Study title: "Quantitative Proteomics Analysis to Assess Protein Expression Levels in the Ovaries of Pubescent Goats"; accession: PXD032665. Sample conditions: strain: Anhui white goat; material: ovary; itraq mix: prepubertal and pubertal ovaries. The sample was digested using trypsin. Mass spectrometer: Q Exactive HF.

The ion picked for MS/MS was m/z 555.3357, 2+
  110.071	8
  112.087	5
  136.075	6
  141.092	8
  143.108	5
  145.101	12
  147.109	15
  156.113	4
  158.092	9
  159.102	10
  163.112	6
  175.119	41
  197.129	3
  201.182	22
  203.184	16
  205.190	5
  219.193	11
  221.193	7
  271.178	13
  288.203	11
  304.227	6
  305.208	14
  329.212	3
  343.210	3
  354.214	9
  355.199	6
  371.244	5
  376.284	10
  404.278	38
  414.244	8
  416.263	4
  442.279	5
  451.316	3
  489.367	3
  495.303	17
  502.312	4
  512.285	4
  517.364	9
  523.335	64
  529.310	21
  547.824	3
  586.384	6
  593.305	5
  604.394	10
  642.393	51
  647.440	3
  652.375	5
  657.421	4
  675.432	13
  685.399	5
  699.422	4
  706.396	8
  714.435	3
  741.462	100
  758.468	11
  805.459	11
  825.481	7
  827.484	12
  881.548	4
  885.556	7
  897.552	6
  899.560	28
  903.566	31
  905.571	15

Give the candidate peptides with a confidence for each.
(+304.21)-VLSAM(+15.99)IR (high)

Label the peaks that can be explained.
523.335 p-CH4SO^2, 642.393 y6-CH4SO, 175.119 y1, 404.278 b1, 529.310 y5-CH4SO, 675.432 b4, 271.178 y2-NH3, 288.203 y2, 758.468 b5-CH4SO, 604.394 b3, 376.284 a1, 158.092 y1-NH3, 517.364 b2, 706.396 y6, 586.384 b3-H2O, 442.279 y4-CH4SO, 593.305 y5, 112.087 R-NH3 immonium, 657.421 b4-H2O, 489.367 a2, 647.440 a4